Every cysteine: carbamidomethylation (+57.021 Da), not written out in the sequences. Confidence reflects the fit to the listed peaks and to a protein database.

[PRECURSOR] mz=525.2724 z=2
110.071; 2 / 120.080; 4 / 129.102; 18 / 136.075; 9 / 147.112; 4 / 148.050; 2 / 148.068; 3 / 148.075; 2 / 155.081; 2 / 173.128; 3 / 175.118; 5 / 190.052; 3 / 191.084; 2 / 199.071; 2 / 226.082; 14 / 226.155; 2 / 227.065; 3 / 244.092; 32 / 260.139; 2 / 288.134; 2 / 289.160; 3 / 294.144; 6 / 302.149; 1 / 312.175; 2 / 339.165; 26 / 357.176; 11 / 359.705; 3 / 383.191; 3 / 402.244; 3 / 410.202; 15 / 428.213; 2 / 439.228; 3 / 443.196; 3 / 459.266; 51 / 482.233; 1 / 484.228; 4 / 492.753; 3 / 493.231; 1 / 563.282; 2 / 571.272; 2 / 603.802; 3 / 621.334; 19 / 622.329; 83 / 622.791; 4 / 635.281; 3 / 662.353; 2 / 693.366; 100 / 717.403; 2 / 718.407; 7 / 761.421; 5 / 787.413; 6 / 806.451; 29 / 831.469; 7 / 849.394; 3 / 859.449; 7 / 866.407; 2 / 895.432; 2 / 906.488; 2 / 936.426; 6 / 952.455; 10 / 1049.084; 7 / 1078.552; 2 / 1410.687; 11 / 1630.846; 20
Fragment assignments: 175.118 y1 +R, 289.160 y2 +N, 402.244 y3 +L, 459.266 y4 +G, 622.329 y5 +Y, 693.366 y6 +A, 806.451 y7 +I, 244.092 b2 +EN, 357.176 b3 +I, 428.213 b4 +A, 226.082 b2-H2O, 227.065 b2-NH3, 339.165 b3-H2O, 410.202 b4-H2O, 136.075 imm. Y
Peptide: ENIAYGLNR (prob. 0.99)
Elemental formula: C45H72N14O15; Intensity explained: 64%; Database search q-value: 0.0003; Organism: Mus musculus; Order not shown by the fragments: E1-N2

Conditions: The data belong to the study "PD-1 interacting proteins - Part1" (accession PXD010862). The sample derives from Mus musculus. Recorded for this sample: material: CD4+ effector T cells; extract: Strep-Tactin affinity purification of PD-1 complexes. Proteins were subjected to digestion with trypsin. Recorded on Orbitrap Fusion Lumos. Processing: isotope clusters collapsed and converted to charge 1; other peaks left as measured.